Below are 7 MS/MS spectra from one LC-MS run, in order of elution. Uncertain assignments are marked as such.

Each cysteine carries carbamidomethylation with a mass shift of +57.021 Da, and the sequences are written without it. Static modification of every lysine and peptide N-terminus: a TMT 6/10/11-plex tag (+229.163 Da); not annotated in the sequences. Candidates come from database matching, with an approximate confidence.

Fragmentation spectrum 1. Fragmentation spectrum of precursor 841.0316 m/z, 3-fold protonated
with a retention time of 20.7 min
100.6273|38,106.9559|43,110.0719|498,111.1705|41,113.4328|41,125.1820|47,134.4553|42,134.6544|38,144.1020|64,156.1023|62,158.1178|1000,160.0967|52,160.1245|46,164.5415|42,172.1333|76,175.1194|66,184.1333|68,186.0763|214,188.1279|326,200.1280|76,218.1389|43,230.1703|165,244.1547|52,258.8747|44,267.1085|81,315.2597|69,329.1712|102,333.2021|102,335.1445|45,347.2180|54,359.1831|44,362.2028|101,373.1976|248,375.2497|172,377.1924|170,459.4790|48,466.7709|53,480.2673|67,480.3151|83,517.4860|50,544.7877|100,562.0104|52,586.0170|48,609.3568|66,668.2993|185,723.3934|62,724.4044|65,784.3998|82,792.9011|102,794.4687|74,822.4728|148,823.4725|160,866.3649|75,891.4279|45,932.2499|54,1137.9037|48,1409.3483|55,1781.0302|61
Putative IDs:
1) IHENVHEEEEDM[Oxidation]DSYQDR isolated at M+1 (prob. 80%)
Measured neutral mass: 2520.073 Da (M+1 peak)
Assignments: {"immonium H": 110.0719, "y1": 175.1194, "intact tag": 230.1703, "a1": 315.2597, "b4^2": 362.2028, "b6^2": 480.2673, "b2": 480.3151, "b7^2": 544.7877, "b3": 609.3568, "y5": 668.2993, "b4": 723.3934, "a5": 794.4687, "b5": 822.4728, "b5+i": 823.4725, "y7-CH4SO": 866.3649}

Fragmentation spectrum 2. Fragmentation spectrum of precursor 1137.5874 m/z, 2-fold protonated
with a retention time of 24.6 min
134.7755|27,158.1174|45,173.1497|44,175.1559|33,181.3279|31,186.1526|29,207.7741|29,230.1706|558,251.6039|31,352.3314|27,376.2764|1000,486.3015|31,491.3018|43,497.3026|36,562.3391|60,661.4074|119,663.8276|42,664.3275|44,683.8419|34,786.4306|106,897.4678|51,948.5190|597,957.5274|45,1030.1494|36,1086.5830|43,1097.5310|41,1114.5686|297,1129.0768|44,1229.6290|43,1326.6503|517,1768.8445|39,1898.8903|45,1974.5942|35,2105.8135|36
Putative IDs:
1) QREE[Methyl]QAEPDGTEVADK (prob. 20%)
2) QRE[Methyl]EQAEPDGTEVADK (prob. 20%)
The fragments leave the site open.
Measured neutral mass: 2273.160 Da
Assignments (best match): {"intact tag": 230.1706, "y1": 376.2764, "y2": 491.3018, "b2-NH3": 497.3026, "y3": 562.3391, "y4": 661.4074, "b9^2": 663.8276, "b9^2+i": 664.3275, "b4": 786.4306, "b5-NH3": 897.4678, "y7": 948.5190, "b7": 1114.5686, "precursor-NH3^2": 1129.0768, "b9": 1326.6503, "b15": 1898.8903}

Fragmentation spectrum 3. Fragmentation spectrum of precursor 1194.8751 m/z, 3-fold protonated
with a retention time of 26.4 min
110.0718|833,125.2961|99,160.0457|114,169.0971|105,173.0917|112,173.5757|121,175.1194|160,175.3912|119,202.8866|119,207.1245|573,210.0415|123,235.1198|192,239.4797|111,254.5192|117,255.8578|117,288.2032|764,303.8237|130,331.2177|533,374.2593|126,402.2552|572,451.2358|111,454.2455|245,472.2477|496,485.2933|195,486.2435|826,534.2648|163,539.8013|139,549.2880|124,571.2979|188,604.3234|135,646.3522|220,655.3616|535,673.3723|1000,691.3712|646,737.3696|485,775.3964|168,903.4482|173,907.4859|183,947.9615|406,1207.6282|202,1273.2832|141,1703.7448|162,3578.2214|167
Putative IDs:
1) TAM[Oxidation]STPHVAEPAENEHDEQDENGAEASAELR isolated at M+2 (prob. 85%)
Monoisotopic mass: 3579.5859 Da | Explained intensity: 63% | Measured neutral mass: 3581.603 Da (M+2 peak)
Assignments: {"immonium H": 110.0718, "int PA": 169.0971, "y1": 175.1194, "int PH-CO": 207.1245, "int PH": 235.1198, "y2": 288.2032, "b1": 331.2177, "a2": 374.2593, "b2": 402.2552, "b3-CH4SO": 485.2933, "b7^2": 486.2435, "int PHVAE": 534.2648, "b3": 549.2880, "b9^2": 571.2979, "y6": 646.3522, "b5-CH4SO": 673.3723, "b5": 737.3696, "y7": 775.3964, "y9": 903.4482, "b7-CH4SO": 907.4859, "b30^2": 1703.7448}

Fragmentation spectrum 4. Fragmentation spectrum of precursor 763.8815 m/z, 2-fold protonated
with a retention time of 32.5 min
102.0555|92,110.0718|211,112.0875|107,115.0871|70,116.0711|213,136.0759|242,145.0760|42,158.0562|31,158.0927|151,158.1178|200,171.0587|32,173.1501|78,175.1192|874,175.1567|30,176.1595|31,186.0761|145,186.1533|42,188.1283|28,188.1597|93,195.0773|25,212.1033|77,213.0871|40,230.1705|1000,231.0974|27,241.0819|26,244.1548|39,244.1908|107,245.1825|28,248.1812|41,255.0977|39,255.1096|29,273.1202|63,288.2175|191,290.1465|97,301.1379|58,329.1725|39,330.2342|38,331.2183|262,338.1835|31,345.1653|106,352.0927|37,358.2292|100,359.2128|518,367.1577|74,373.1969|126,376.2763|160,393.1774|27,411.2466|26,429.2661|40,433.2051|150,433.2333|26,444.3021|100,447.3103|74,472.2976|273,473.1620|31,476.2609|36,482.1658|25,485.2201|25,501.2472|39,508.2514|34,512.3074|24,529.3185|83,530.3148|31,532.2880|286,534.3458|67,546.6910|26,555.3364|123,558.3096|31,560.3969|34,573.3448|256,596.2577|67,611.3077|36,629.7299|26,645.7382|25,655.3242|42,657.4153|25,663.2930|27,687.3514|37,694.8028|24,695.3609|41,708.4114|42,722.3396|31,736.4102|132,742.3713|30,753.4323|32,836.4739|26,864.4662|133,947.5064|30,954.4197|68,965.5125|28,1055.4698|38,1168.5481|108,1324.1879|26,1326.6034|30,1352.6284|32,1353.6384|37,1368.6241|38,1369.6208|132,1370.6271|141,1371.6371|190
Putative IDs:
1) ELTYQTEE[Methyl]DR (prob. 85%)
Monoisotopic mass: 1525.7463 Da | Explained intensity: 52% | Measured neutral mass: 1525.748 Da
Assignments: {"immonium E": 102.0555, "immonium R-NH3": 112.0875, "immonium Y": 136.0759, "y1-NH3": 158.0927, "y1": 175.1192, "intact tag": 230.1705, "y2-NH3": 273.1202, "y2": 290.1465, "a1": 331.2183, "b1": 359.2128, "int TYQ": 393.1774, "y3": 433.2051, "a2": 444.3021, "b2": 472.2976, "b3-H2O": 555.3364, "b3": 573.3448, "y5": 663.2930, "a4": 708.4114, "b4": 736.4102, "a5": 836.4739, "b5": 864.4662, "b6-H2O": 947.5064, "y7": 954.4197, "b6": 965.5125, "y8": 1055.4698, "y9": 1168.5481}

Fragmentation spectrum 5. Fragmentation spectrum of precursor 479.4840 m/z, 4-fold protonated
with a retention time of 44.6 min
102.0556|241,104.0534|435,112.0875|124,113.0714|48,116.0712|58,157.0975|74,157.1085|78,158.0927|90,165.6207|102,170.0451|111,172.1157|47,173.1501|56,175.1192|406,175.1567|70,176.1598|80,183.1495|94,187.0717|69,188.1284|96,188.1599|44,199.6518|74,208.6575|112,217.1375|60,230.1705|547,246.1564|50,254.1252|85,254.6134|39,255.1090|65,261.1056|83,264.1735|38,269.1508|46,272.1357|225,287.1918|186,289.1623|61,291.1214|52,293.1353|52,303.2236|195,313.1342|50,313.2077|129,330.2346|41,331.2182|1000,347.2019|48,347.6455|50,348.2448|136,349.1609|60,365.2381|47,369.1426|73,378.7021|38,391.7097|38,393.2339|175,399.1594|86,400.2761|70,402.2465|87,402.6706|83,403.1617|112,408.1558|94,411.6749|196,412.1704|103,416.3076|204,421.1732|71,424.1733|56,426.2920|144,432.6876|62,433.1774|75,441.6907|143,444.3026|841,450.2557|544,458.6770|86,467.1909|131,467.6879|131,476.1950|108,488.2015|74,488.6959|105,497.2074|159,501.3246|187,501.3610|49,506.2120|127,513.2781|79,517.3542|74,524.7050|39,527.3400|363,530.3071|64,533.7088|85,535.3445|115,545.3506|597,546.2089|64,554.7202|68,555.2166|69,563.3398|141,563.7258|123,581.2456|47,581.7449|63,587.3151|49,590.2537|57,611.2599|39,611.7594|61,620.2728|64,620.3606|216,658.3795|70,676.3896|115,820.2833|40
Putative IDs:
1) TITMLDEQGEQLNR, carrying a calcium ion in place of two protons (+37.947 Da) at an undetermined site (prob. 90%)
Measured neutral mass: 1913.907 Da
Assignments: {"immonium E": 102.0556, "immonium M": 104.0534, "immonium R-NH3": 112.0875, "y1-H2O": 157.1085, "y1-NH3": 158.0927, "y1": 175.1192, "intact tag": 230.1705, "y2-NH3": 272.1357, "y2": 289.1623, "a1": 303.2236, "b1": 331.2182, "y3": 402.2465, "a2": 416.3076, "b2-H2O": 426.2920, "y7-H2O^2": 432.6876, "y7-NH3^2": 433.1774, "y7^2": 441.6907, "b2": 444.3026, "y8-H2O^2": 497.2074, "y8^2": 506.2120, "y4-NH3": 513.2781, "a3": 517.3542, "b3-H2O": 527.3400, "y4": 530.3071, "b3": 545.3506, "y9-H2O^2": 554.7202, "y9-NH3^2": 555.2166, "y9^2": 563.7258, "y10-H2O^2": 611.2599, "y10-NH3^2": 611.7594, "y10^2": 620.2728, "b4-H2O": 658.3795, "b4": 676.3896}

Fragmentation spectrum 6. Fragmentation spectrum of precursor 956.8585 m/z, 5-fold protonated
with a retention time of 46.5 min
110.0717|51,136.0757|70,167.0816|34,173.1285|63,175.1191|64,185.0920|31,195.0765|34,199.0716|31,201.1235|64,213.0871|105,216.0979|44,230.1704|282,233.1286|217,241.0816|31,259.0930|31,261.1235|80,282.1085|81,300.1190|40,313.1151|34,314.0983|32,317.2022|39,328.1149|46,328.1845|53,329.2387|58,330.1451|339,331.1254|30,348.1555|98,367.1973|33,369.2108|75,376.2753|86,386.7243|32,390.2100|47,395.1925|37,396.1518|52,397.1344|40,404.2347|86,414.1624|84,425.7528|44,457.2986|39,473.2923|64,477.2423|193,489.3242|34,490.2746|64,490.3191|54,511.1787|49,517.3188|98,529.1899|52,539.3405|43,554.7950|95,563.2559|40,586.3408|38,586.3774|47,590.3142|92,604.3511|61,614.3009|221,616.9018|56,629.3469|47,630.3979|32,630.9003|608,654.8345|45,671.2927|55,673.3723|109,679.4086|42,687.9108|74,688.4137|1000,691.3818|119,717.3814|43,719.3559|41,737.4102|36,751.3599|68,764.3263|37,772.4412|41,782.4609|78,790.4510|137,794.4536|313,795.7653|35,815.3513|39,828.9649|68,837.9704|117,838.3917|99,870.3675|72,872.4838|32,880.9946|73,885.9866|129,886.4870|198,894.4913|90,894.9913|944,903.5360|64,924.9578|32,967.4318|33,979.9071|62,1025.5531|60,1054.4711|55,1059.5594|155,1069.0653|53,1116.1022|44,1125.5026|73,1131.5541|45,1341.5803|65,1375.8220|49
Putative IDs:
1) SSISSVLKDPDSNPYSLLDNTESDQTADTDASESHHSTNR isolated at M+1 (prob. 95%)
Monoisotopic mass: 4778.2433 Da | Explained intensity: 78% | Measured neutral mass: 4779.256 Da (M+1 peak)
Assignments: {"immonium H": 110.0717, "immonium Y": 136.0757, "int SI-CO": 173.1285, "y1": 175.1191, "int DP-CO": 185.0920, "int SI": 201.1235, "int DP": 213.0871, "int NT": 216.0979, "intact tag": 230.1704, "int PY-CO": 233.1286, "int PY": 261.1235, "int PDS-H2O": 282.1085, "int PDS": 300.1190, "int DNT-H2O": 313.1151, "b1": 317.2022, "int DPD": 328.1149, "int PYS-H2O": 330.1451, "int DNT": 331.1254, "int PYS": 348.1555, "y3": 390.2100, "b2": 404.2347, "int PDSN": 414.1624, "int KD": 473.2923, "y4": 477.2423, "a3": 489.3242, "b3": 517.3188, "y10^2": 563.2559, "b4-H2O": 586.3408, "int LKD": 586.3774, "b4": 604.3511, "y5": 614.3009, "b8^2": 630.9003, "y12^2": 671.2927, "b5-H2O": 673.3723, "b9-H2O^2": 679.4086, "b9^2": 688.4137, "b5": 691.3818, "y6": 751.3599, "y14^2": 764.3263, "b6-H2O": 772.4412, "b6": 790.4510, "b11^2": 794.4536, "b12-H2O^2": 828.9649, "b12^2": 837.9704, "y7": 838.3917, "y16-NH3^2": 870.3675, "b13-H2O^2": 885.9866, "b13-H2O^2+i": 886.4870, "b13^2": 894.9913, "b7": 903.5360, "y8": 967.4318, "y18^2": 979.9071, "y9": 1054.4711, "b16-H2O^2": 1059.5594, "b17-H2O^2": 1116.1022, "y10": 1125.5026, "y12": 1341.5803, "b9": 1375.8220}

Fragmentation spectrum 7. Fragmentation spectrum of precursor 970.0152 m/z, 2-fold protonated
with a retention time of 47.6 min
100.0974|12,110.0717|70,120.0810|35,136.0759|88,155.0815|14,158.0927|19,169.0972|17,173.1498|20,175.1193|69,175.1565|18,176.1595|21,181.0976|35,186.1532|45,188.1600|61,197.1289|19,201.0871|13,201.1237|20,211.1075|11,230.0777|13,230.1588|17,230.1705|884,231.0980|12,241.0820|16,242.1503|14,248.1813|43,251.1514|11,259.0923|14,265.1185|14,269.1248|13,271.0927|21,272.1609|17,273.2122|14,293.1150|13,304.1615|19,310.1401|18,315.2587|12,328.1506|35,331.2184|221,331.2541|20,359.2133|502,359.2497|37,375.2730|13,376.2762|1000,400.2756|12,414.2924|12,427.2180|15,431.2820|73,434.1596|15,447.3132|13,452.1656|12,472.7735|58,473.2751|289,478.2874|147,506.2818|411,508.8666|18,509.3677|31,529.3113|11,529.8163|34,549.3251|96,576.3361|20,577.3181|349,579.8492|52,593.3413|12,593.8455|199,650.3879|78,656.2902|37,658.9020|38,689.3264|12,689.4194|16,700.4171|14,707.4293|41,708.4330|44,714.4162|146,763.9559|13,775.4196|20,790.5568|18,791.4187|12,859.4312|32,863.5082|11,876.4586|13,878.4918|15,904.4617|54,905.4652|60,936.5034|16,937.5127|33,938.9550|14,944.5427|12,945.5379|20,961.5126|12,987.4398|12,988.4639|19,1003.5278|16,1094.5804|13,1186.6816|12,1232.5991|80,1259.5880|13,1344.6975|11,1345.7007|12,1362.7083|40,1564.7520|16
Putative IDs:
1) EFAPTEVNDIW[Dioxidation]K (prob. 90%)
Monoisotopic mass: 1938.0140 Da | Explained intensity: 65% | Measured neutral mass: 1938.016 Da
Assignments: {"immonium F": 120.0810, "int AP": 169.0972, "int ND": 230.0777, "intact tag": 230.1705, "int TE": 231.0980, "int PTE-H2O": 310.1401, "int PTE": 328.1506, "a1": 331.2184, "b1": 359.2133, "y1-NH3": 359.2497, "y1": 376.2762, "int PTEV": 427.2180, "a2": 478.2874, "b2": 506.2818, "a3": 549.3251, "y2-H2O": 576.3361, "b3": 577.3181, "int PTEVND": 656.2902, "y3-H2O": 689.4194, "y3": 707.4293, "b5": 775.4196, "b6": 904.4617, "b6+i": 905.4652, "y5": 936.5034, "b7": 1003.5278, "b9": 1232.5991, "y9-H2O": 1344.6975, "y9-H2O+i": 1345.7007, "y9": 1362.7083}

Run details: This sample is of Mus musculus origin. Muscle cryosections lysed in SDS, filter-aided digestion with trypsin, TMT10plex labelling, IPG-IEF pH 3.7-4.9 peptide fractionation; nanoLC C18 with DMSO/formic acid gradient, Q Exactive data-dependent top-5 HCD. The sample: strain: C57BL/6 background; material: tibialis anterior muscle; health: mixed: healthy and Duchenne muscular dystrophy models; multiplexed genotypes: wild type, mdx, mdx52 (3 mice each); fraction: IEF fraction 26. Proteins were subjected to digestion with trypsin. Acquired on Q Exactive with HCD.